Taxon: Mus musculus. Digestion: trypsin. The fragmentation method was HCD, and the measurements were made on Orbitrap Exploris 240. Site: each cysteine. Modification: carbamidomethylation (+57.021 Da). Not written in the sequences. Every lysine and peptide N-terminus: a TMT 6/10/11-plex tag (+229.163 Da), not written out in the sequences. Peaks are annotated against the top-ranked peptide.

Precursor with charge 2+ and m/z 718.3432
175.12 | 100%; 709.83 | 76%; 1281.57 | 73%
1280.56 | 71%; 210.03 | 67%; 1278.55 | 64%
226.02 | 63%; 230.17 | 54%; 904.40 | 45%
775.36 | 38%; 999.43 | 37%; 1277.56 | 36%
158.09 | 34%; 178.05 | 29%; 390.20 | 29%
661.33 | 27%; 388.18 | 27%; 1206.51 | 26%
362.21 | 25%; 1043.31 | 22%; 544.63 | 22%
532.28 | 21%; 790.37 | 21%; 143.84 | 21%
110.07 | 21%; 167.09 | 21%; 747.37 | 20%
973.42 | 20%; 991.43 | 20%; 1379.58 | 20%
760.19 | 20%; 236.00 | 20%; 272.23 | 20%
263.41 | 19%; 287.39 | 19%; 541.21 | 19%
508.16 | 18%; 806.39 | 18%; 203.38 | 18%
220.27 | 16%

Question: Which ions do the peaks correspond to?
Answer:
175.12	y1
709.83	precursor-NH3++
230.17	tag ion
904.40	b5
775.36	b4
158.09	y1-NH3
390.20	b1
661.33	y6
362.21	a1
532.28	y5
790.37	y7
973.42	b6-H2O
991.43	b6

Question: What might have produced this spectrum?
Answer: CQQEESQAAR
Confidence: 99%

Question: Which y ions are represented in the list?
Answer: y1, y5, y6 and y7.

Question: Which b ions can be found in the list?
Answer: b1, b4, b5 and b6.